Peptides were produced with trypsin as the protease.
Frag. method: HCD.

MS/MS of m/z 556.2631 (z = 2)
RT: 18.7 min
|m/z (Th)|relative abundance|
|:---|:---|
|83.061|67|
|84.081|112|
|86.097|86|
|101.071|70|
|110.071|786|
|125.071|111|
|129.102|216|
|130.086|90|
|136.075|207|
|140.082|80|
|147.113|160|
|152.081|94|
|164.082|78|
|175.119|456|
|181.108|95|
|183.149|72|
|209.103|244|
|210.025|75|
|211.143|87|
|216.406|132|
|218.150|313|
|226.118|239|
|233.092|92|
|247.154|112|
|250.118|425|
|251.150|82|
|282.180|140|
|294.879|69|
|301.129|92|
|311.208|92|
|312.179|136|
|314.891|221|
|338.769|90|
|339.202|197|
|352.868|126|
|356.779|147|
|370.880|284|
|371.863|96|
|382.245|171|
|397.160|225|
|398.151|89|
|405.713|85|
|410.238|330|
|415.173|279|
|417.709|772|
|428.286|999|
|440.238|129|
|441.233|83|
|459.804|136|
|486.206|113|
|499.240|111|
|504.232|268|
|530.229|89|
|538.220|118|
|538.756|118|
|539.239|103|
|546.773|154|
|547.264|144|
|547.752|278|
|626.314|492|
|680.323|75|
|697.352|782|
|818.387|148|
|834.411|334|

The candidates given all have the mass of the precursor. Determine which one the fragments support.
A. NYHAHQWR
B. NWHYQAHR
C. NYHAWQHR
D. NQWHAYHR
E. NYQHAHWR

C, NYHAWQHR. A count of matched b and y ions gives 8 for A, 4 for B, 10 for C, 3 for D and 4 for E.

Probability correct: 99%
Labelled peaks:
ion	m/z
imm(Q)	101.071
imm(H)	110.071
imm(Y)	136.075
y1	175.119
internal HA-CO	181.108
internal HA	209.103
a2	250.118
internal YH	301.129
y2	312.179
b3-H2O	397.160
b3	415.173
y6^2+	417.709
y3	440.238
b4	486.206
y7^2+	499.240
parent-NH3^2+	547.752
y4	626.314
y5-NH3	680.323
y5	697.352
y6	834.411